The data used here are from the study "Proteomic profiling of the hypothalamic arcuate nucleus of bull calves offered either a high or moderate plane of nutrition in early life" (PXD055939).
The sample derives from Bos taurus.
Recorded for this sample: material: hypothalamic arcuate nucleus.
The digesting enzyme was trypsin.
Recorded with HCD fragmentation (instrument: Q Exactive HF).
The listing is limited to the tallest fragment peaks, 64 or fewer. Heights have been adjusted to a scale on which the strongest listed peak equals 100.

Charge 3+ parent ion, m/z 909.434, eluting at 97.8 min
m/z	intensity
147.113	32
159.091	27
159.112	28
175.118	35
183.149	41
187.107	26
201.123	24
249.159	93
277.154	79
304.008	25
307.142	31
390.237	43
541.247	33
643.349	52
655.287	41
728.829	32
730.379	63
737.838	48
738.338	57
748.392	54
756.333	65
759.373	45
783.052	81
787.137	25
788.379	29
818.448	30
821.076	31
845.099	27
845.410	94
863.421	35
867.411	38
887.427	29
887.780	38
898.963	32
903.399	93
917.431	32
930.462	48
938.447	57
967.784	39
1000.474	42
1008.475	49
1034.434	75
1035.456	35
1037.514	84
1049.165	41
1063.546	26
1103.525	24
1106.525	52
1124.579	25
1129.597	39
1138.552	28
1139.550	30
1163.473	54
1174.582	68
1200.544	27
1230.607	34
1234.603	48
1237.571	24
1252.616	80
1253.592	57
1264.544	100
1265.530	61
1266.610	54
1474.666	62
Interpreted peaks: {"y1": 147.113, "y2": 307.142, "y4": 541.247, "y5": 655.287, "y6": 756.333, "y7": 903.399, "y8": 1034.434, "y9": 1163.473, "y10": 1264.544, "y12": 1474.666, "y12(2+)": 737.838, "b2": 201.123, "b8": 867.411, "b9": 938.447, "b10": 1037.514, "b12": 1252.616, "y12-H2O(2+)": 728.829, "b12-H2O": 1234.603, "y12(2+) M+1": 738.338}
Assignment: ISAEDTHLAVSQPLTEMFTNSFC(cam)K
Estimated confidence: 0.99
Chemical formula: C118H184N30O40S2
Calculated monoisotopic mass: 2725.2728 Da
Share of listed intensity explained: 36%
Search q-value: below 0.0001